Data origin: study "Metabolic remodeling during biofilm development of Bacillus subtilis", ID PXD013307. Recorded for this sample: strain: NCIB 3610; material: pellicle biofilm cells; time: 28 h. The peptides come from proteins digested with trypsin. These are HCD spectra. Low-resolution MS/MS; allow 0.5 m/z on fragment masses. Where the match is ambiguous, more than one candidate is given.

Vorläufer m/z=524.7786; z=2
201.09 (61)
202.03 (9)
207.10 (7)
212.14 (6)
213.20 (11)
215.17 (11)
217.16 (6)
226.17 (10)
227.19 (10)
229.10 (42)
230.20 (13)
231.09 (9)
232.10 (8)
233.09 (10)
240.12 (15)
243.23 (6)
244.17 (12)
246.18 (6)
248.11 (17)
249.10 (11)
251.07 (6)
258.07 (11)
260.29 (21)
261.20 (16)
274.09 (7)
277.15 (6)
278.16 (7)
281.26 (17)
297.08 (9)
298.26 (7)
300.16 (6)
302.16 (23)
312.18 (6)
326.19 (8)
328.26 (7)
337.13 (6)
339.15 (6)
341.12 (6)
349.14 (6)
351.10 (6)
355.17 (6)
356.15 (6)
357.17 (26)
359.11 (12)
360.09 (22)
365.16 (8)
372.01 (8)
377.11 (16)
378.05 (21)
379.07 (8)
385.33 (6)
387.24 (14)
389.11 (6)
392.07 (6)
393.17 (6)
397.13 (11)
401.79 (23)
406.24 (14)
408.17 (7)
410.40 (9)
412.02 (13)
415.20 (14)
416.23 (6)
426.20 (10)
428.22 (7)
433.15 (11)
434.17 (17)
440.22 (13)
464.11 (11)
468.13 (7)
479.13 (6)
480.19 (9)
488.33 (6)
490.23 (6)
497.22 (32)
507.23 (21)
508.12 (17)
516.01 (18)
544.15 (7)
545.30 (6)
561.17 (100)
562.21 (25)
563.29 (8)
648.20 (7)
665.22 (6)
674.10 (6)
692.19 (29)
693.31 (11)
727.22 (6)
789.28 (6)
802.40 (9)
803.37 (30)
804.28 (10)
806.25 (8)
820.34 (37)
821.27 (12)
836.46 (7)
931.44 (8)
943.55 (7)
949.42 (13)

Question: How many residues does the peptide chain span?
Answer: Its length is 9 residues.

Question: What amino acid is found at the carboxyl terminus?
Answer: The residue is lysine (K).

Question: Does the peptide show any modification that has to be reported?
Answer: No modifications to list.

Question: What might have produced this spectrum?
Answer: VEQMPGFIK 99%

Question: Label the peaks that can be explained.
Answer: 201.09 [a2], 229.10 [b2], 260.29 [y2], 281.26 [y5^2], 339.15 [b3-H2O], 357.17 [b3], 389.11 [y3-H2O], 464.11 [y4], 488.33 [b4], 516.01 [prec-H2O^2], 561.17 [y5], 562.21 [y5+i], 692.19 [y6], 693.31 [y6+i], 789.28 [b7], 803.37 [y7-NH3], 804.28 [y7-NH3+i], 820.34 [y7], 821.27 [y7+i], 931.44 [y8-H2O], 949.42 [y8]

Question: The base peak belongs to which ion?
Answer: The peak at m/z 561.17 belongs to y5, i.e. the last 5 residues (PGFIK), charge 1+.

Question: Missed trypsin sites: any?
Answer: No missed cleavages.